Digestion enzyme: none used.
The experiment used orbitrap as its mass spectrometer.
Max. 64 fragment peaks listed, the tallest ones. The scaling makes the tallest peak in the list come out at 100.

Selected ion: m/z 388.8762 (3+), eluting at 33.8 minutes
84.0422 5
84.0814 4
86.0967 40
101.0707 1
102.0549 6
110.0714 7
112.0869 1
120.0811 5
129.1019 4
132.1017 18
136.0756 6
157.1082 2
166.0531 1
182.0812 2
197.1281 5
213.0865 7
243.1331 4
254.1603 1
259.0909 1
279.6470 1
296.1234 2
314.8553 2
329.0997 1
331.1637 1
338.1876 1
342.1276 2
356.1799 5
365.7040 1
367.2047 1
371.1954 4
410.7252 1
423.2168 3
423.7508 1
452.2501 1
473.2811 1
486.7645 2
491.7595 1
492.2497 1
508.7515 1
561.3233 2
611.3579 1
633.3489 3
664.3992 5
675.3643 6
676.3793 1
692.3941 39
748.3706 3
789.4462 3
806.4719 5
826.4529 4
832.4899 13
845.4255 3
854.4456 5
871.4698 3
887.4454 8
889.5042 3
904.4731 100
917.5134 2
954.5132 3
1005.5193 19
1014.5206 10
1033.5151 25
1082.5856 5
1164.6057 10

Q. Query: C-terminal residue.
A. It is leucine or isoleucine (L/I).

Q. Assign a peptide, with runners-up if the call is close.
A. {"RPRPANPDEI": "confident, 99%"}

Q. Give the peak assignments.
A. 904.4731 [b8]; 86.0967 [Imm-L/I]; 692.3941 [b6]; 1033.5151 [b9]; 1005.5193 [a9]; 132.1017 [y1]; 1164.6057 [parent]; 887.4454 [b8-NH3]; 213.0865 [internal PD]; 102.0549 [Imm-E]; 675.3643 [b6-NH3]; 664.3992 [a6]; 243.1331 [y2-H2O]; 789.4462 [b7]; 633.3489 [internal PRPANP]; 561.3233 [b5-NH3]; 342.1276 [internal PDE]; 338.1876 [b6-NH3^2+]; 254.1603 [b2]; 112.0869 [Imm-R-NH3]; 508.7515 [b9-NH3^2+]

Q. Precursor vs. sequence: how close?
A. theoretical_mz=388.8755; error=+1.8 ppm.

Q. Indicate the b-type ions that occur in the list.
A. b2, b6, b7, b8 and b9.

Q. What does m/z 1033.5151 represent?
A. Ion: b9. m/z: 1033.5151. Corresponds to the first 9 residues (RPRPANPDE), charge 1+.